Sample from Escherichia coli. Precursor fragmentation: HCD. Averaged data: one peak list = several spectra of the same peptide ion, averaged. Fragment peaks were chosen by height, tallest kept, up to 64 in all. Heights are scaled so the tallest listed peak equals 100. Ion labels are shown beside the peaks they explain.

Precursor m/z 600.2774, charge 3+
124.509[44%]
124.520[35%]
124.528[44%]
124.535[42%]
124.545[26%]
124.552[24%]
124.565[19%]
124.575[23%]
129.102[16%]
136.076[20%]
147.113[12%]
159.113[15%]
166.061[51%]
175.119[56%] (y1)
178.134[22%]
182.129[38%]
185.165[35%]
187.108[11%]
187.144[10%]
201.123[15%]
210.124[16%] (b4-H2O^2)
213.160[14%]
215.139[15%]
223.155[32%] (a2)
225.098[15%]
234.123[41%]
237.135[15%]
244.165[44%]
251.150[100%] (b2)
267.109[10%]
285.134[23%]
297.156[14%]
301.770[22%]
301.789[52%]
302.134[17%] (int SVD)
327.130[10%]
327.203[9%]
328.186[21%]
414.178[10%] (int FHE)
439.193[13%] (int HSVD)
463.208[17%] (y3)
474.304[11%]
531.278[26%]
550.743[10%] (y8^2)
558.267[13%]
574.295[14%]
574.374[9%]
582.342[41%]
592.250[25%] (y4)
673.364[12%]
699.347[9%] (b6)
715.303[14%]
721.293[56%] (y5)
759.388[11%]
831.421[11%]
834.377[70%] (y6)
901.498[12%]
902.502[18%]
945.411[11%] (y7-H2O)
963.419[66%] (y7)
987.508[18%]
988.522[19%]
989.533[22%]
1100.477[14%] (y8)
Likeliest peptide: LHSVDFHEIEEC[Carbamidomethyl]QR
P(correct): 99%
Molecular formula: C76H115N23O26S; Theoretical neutral mass: 1797.8104 Da; Explained intensity: 33%; Cleavages seen: 8 of 13; Taxon: Escherichia coli; Stretches of unproven order: L1-H2, S3-F6, C12-Q13